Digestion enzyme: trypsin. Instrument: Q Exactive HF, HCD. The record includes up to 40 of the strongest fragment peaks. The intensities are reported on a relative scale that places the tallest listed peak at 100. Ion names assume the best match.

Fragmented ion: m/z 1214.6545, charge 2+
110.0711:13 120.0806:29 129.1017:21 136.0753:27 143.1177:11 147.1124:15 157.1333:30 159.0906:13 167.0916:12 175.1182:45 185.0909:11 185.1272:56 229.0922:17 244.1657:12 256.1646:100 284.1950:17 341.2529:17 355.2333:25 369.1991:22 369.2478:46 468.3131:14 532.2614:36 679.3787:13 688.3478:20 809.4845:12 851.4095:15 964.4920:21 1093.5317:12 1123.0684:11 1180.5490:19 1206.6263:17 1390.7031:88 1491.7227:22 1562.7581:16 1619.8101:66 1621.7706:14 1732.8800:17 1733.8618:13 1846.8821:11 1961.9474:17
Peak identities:
  175.1182 y1
  369.1991 y2
  532.2614 y3
  688.3478 y5
  851.4095 y6
  964.4920 y7
  1093.5317 y8
  1390.7031 y11
  1619.8101 y14
  1732.8800 y15
  185.1272 b2
  256.1646 b3
  369.2478 b4
  468.3131 b5
  809.4845 b8
  679.3787 b7-NH3
  157.1333 a2
  341.2529 a4
  229.0922 internal NN
  284.1950 internal ALV
  110.0711 imm H
  136.0753 imm Y
Interpretation: AIALVNNLGATPLSELYGVYH[Carbamidomethyl]R
Conf.: 90%
Chemical formula: C110H174N30O32
Precursor mass error: +1.4 ppm
Explained intensity: 71%
Bonds covered: 14 of 21
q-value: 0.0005
Neutral mass: 2427.294 Da
Residues the ladder does not order: A1-I2, G9-T11, P12-S14, G18-V19